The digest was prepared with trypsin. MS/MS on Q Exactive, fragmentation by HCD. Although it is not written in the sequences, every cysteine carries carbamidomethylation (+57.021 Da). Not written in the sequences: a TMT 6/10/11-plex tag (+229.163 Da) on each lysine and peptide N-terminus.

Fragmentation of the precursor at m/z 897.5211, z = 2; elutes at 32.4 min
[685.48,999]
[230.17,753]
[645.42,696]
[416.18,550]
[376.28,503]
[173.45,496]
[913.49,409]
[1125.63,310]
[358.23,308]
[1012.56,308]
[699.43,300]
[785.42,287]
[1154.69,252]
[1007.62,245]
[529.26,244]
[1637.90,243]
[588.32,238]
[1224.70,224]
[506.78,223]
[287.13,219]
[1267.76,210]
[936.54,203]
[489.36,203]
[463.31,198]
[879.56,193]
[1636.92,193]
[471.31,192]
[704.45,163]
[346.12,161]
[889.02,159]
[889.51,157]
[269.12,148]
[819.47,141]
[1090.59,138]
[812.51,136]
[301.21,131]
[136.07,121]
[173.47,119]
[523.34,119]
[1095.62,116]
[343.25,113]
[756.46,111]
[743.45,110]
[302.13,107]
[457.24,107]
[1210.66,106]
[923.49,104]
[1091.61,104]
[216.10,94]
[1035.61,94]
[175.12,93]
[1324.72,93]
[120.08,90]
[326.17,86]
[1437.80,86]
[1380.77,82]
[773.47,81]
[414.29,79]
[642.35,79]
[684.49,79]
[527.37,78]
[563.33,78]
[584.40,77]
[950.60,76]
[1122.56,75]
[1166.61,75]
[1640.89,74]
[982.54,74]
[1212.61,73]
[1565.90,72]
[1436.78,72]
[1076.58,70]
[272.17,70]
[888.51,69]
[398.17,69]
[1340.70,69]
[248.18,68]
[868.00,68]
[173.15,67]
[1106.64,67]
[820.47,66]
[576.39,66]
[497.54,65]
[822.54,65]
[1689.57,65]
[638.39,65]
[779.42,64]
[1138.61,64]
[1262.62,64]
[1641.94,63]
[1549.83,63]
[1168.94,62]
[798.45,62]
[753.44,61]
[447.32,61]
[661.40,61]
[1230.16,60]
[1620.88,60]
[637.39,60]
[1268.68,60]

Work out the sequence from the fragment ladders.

Precursor at m/z 897.5211 and 2+, hence neutral mass 1793.028 Da.

y ladder (C-terminus first), start = water + proton (19.018):
y1 376.28: +357.26 = K(+229.16)
y2 463.31: +87.03 = S
y3 576.39: +113.08 = L/I
y4 704.45: +128.06 = Q
y5 819.47: +115.02 = D
y6 982.54: +163.07 = Y
y7 1095.62: +113.08 = L/I
y8 1210.66: +115.04 = D
The last y ion falls 583.37 short of MH+, which corresponds to residues not identified by this step

b ladder as read from the N-terminus, with a proton (1.007) as the base:
b1 358.23: +357.22 = Q with the terminal +229.16
b2 471.31: +113.08 = L/I
b3 584.40: +113.09 = L/I
b4 699.43: +115.03 = D
b5 812.51: +113.08 = L/I
b7 1090.59: +278.08 = a gap that fits D + Y, or M + M(+15.99) (order open)

So the match is QIIDLYDQISK, and its mass works out to 1793.034 Da. The steps do not tell L from I, so the letters chosen there are not shown by the ladders.

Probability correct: 0.99
What each peak is:
imm. Y	136.07
cleaved tag	230.17
b1	358.23
y1	376.28
y2	463.31
b2	471.31
y3	576.39
b3	584.40
b4	699.43
y4	704.45
b5	812.51
y5	819.47
p-H2O(2+)	888.51
p-NH3(2+)	889.02
y6	982.54
b7	1090.59
y7	1095.62
y8	1210.66